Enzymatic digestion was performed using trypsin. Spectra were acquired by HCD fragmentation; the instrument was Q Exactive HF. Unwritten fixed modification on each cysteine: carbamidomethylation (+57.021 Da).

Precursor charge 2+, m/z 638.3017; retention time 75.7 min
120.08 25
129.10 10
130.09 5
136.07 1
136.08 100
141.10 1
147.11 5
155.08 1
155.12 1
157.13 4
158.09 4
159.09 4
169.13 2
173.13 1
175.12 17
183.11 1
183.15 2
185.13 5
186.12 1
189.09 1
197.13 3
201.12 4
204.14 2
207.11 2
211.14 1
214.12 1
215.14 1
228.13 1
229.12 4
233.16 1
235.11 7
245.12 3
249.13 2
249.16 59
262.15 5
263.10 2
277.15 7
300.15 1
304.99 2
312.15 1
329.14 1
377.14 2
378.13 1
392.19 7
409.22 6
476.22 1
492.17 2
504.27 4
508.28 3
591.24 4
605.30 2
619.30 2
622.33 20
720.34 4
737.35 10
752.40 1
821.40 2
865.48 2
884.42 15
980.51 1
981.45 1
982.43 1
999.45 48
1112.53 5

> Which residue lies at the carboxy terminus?
R = arginine.

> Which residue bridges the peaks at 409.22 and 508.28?
Measured gap 99.06 versus residue mass 99.07: a match to valine (V).

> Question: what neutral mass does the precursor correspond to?
Evaluating 2 × (m/z − 1.00728) gives 1274.589 Da.

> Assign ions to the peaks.
175.12 [y1+ +R], 262.15 [y2+ +S], 409.22 [y3+ +F], 508.28 [y4+ +V], 622.33 [y5+ +N], 737.35 [y6+ +D], 884.42 [y7+ +F], 999.45 [y8+ +D], 1112.53 [y9+ +I], 277.15 [b2+ +YI], 158.09 [y1-NH3+], 245.12 [y2-NH3+], 605.30 [y5-NH3+], 249.16 [a2+], 186.12 [internal NV-CO], 201.12 [internal ID-CO], 207.11 [internal FS-CO], 214.12 [internal NV], 229.12 [internal ID], 235.11 [internal FS], 263.10 [internal DF], 329.14 [internal DNV], 377.14 [internal FDN], 378.13 [internal DFD], 492.17 [internal DFDN], 120.08 [Imm-F], 136.08 [Imm-Y]

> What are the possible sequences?
YIDFDNVFSR (0.99)

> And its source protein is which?
Protein cramped-like (Cramp1, Q6PG95), residues 223 to 232.

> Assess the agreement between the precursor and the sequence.
The error is -3.4 ppm relative to the theoretical m/z of 638.3039.

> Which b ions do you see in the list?
b2.

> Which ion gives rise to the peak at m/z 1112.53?
What appears at m/z 1112.53 is y9+, namely the last 9 residues (IDFDNVFSR), charge 1+.